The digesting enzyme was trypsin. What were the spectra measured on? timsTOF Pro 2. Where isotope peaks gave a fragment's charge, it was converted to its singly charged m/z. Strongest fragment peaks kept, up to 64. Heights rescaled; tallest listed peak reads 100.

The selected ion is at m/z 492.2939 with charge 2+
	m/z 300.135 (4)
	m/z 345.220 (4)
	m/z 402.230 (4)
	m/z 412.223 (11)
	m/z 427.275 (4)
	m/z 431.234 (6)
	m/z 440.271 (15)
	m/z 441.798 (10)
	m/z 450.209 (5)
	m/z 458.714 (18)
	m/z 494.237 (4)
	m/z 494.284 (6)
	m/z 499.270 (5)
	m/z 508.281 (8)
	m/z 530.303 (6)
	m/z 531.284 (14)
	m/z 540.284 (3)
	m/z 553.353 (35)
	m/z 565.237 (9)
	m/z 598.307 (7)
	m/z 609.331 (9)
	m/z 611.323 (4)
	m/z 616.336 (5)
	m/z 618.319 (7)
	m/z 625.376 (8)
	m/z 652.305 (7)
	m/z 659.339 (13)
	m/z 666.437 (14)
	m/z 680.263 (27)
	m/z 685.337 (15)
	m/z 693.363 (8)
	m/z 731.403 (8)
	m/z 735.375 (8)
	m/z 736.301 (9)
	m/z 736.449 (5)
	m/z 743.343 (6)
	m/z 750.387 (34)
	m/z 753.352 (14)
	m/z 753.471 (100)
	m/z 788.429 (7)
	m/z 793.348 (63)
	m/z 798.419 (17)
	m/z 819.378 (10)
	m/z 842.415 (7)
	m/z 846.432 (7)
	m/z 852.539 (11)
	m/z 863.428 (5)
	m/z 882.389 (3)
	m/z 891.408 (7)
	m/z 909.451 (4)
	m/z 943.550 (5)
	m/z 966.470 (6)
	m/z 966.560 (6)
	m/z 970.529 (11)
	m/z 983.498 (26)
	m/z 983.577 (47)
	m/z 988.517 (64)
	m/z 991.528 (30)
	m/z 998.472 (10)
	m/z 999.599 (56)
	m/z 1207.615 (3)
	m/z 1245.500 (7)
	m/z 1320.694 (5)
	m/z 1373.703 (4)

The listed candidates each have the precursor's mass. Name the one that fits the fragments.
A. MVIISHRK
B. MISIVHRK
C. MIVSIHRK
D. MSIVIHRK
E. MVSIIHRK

MVSIIHRK, choice E. Series b and y, matched ions: 3 for A, 2 for B, 4 for C, 4 for D and 6 for E.

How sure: 0.99
Assignments: [(300.135, "b3-H2O"), (431.234, "b4"), (440.271, "y3"), (553.353, "y4"), (666.437, "y5"), (736.449, "y6-NH3"), (753.471, "y6"), (852.539, "y7"), (983.577, "precursor")]